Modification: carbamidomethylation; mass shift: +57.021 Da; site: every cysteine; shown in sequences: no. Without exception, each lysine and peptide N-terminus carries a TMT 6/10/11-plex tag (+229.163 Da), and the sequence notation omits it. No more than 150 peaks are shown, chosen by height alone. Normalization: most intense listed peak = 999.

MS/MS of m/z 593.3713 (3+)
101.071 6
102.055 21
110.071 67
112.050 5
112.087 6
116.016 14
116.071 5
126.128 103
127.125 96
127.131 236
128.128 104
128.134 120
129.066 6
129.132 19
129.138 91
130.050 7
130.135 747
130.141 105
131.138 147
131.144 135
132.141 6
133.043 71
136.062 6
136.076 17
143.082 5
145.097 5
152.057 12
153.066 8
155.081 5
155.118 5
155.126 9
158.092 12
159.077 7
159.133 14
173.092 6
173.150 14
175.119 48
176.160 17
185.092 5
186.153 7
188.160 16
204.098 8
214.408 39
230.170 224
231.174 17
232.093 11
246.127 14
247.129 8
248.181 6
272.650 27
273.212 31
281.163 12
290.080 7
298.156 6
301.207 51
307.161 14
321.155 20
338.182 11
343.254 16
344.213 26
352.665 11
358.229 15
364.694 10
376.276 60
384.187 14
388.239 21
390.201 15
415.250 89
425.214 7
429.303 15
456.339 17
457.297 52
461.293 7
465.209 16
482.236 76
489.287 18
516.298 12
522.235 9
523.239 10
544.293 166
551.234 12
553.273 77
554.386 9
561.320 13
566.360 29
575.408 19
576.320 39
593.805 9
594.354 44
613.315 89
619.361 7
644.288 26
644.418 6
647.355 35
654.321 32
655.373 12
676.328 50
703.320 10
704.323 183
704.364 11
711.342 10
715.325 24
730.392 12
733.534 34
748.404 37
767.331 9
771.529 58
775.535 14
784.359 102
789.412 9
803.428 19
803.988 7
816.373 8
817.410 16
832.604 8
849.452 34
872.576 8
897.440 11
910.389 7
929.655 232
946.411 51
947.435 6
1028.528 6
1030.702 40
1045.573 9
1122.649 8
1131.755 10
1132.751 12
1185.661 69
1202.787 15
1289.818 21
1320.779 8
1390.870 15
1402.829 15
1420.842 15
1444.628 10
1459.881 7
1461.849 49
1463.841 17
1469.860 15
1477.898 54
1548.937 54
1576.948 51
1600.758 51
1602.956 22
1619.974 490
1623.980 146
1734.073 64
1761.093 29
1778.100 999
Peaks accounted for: 376.276 -> y1 | 733.534 -> y2 | 832.604 -> y3 | 929.655 -> y4 | 1030.702 -> y5 | 1131.755 -> y6 | 1202.787 -> y7 | 1289.818 -> y8 | 1390.870 -> y9 | 1477.898 -> y10 | 301.207 -> b1 | 388.239 -> b2 | 489.287 -> b3 | 576.320 -> b4 | 647.355 -> b5 | 748.404 -> b6 | 849.452 -> b7 | 1045.573 -> b9 | 1402.829 -> b10 | 1459.881 -> y10-18 | 730.392 -> b6-18 | 273.212 -> a1 | 461.293 -> a3 | 619.361 -> a5 | 1778.100 -> parent | 230.170 -> cleaved tag | 126.128 -> tag reporter | 127.125 -> tag reporter | 127.131 -> tag reporter | 128.128 -> tag reporter | 128.134 -> tag reporter | 129.132 -> tag reporter | 129.138 -> tag reporter | 130.135 -> tag reporter | 130.141 -> tag reporter | 131.138 -> tag reporter | 131.144 -> tag reporter | 132.141 -> tag reporter M+1 | 231.174 -> cleaved tag M+1 | 1132.751 -> y6 M+1
Candidate peptides:
* ASTSATTPVKK (secure, 99%)
Mods: only the fixed ones
Elemental formula: C70[13C]12H143N16[15N]3O23
Calculated monoisotopic mass: 1777.0918 Da
Mass error: +0.2 ppm
Share of listed intensity explained: 55%
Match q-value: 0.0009
Termini: one end was not made by the enzyme
Residues the ladder does not order: none

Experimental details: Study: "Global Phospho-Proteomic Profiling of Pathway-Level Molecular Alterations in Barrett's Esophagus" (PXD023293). Sample from Homo sapiens. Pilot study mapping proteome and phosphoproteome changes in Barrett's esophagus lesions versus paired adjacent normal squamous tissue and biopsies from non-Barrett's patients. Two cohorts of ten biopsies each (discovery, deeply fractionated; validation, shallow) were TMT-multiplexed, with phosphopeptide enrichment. Sample conditions: material: esophageal biopsy; multiplexed: Barrett's esophagus, paired adjacent normal and non-Barrett's control biopsies. Cleaved with trypsin. Data acquired on Q Exactive HF-X. Fragment m/z values are singly charged equivalents where a charge could be assigned, and as recorded otherwise.